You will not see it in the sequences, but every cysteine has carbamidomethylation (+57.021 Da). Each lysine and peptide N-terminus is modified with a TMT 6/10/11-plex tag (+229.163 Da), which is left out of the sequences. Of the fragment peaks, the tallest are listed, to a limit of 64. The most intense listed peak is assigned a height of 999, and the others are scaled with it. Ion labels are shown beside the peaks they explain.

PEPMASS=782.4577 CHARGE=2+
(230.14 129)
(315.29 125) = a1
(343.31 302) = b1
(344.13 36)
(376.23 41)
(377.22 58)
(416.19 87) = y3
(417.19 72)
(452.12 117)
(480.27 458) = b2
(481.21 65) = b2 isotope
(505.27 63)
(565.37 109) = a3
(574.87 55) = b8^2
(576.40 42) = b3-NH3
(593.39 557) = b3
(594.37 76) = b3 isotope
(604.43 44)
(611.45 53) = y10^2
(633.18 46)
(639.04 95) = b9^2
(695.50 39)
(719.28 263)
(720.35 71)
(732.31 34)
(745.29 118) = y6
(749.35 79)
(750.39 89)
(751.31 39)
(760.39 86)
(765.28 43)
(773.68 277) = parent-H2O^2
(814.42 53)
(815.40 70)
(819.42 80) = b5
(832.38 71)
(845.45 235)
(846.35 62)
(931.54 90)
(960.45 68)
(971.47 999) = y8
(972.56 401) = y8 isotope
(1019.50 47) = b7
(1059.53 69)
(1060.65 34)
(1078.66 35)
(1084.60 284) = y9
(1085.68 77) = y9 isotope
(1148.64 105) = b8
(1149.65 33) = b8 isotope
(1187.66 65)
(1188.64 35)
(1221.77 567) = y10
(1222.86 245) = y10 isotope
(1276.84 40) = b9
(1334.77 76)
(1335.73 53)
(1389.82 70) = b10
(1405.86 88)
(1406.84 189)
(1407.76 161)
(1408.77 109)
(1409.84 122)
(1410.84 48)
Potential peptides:
  IHLPETVEQLR | confident
PTMs: only the fixed ones
Backbone bonds with an ion: 8 of 10
Species: Homo sapiens
Stretches of unproven order: P4-E5, T6-V7

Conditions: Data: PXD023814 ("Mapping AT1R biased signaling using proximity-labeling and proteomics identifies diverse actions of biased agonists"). Species sampled: Homo sapiens. Recorded for this sample: material: cells (streptavidin-enriched proximity-labeled proteins); genotype: doxycycline-inducible AT1R-APEX overexpression; extract: biotin-streptavidin enrichment; method: TMT multiplexed labeling, Orbitrap. Protein cleavage by trypsin. Method used for fragmentation: CID. The fragment scans are low resolution (about ±0.5 m/z).